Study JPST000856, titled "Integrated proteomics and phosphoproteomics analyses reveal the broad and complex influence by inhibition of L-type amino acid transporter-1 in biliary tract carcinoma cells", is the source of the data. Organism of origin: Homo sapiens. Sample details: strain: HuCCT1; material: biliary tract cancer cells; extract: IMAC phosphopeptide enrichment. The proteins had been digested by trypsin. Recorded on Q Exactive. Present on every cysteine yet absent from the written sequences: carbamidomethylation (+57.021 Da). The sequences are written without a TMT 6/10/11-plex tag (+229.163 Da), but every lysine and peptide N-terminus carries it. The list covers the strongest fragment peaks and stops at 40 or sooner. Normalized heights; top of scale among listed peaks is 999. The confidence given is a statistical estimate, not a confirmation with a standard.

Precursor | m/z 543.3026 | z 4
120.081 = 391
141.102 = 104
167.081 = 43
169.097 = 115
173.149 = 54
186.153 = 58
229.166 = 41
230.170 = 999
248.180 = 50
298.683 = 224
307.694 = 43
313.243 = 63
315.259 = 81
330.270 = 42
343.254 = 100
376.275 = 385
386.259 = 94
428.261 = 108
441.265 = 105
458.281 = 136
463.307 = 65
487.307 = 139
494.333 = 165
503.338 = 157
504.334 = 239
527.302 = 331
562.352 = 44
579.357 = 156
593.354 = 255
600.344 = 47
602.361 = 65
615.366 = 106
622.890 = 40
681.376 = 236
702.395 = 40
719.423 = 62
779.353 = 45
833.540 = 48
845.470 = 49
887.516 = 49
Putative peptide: IDS(+79.97)PGFKPASQQK
Match confidence: 99%
Other candidates: none found
PTMs: phosphorylation on S3; Theoretical neutral mass: 2169.1804 Da; Intensity explained: 70%; Cleavages seen: 8 of 12; Taxon: Homo sapiens; Order not fixed by the main ion series: S3-G5, P8-A9, S10-Q11
Annotation: 376.28 y1, 504.33 y2, 719.42 y4, 887.52 y6, 622.89 y7 2+, 343.25 b1, 458.28 b2, 779.35 b5, 487.31 y2-NH3, 615.37 y3-NH3, 702.40 y4-NH3, 527.30 b3-H3PO4, 681.38 b5-H3PO4, 593.35 b7-H3PO4 2+, 315.26 a1, 141.10 int(PA-CO), 169.10 int(PA), 562.35 int(GFK), 120.08 immonium F, 230.17 tag ion